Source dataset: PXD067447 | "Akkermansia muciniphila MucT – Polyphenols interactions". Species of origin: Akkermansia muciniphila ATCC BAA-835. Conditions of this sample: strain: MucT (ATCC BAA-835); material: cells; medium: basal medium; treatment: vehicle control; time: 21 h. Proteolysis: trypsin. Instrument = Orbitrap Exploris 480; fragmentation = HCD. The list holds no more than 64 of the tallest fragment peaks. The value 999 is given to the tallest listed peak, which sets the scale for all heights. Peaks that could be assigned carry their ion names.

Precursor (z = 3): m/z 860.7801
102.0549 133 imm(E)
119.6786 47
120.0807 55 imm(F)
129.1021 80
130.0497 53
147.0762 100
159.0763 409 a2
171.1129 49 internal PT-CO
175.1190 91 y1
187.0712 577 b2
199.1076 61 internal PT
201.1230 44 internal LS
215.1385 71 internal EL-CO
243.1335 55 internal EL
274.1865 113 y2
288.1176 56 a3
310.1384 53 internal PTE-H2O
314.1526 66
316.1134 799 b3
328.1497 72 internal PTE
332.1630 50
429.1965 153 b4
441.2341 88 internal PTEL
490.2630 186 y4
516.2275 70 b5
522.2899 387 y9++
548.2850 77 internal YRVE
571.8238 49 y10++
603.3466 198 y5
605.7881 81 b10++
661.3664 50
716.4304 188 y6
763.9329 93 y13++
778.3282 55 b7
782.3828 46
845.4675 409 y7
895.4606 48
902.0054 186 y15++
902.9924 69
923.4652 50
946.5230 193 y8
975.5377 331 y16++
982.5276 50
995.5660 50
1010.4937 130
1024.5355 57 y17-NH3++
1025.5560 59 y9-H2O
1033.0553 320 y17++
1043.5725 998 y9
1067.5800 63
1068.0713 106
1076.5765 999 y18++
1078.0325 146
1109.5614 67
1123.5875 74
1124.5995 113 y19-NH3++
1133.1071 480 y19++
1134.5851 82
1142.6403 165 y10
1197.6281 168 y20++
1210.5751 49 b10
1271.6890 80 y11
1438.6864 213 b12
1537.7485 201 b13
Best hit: DAELSDFIYRVEVPTELISEVR, 99%
Mods: none
Formula: C115H182N28O39
Theoretical neutral mass: 2579.3119 Da
Mass error: +2.5 ppm
Intensity explained: 87%
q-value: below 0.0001
Species: Akkermansia muciniphila
Order taken from the database: D1-A2, I8-Y9, S19-E20